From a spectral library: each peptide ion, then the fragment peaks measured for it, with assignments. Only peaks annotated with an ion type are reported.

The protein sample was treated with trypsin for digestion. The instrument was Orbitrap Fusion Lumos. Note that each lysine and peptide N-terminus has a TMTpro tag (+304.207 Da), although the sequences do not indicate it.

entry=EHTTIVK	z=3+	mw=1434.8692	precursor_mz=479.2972
MZ & Relative & Annotation \\
110.071 & 290 & H immonium \\
187.144 & 90 & internal TI-CO \\
203.102 & 30 & internal TT \\
215.139 & 36 & internal TI \\
286.162 & 542 & b2^2 \\
327.680 & 437 & b3-H2O^2 \\
336.685 & 372 & b3^2 \\
378.204 & 900 & b4-H2O^2 \\
387.209 & 232 & b4^2 \\
406.263 & 90 & a1 \\
434.257 & 804 & b1 \\
434.746 & 88 & b5-H2O^2 \\
451.320 & 920 & y1 \\
501.816 & 19 & y6^2 \\
543.320 & 145 & a2 \\
550.388 & 999 & y2 \\
571.316 & 378 & b2 \\
644.367 & 31 & a3 \\
654.356 & 25 & b3-H2O \\
663.472 & 256 & y3 \\
672.364 & 52 & b3 \\
746.508 & 21 & y4-H2O \\
755.399 & 64 & b4-H2O \\
764.519 & 183 & y4 \\
773.409 & 62 & b4 \\
858.498 & 15 & a5 \\
865.570 & 35 & y5 \\
868.491 & 14 & b5-H2O \\
886.499 & 15 & b5 \\
$$$$
Estimated probability: 0.99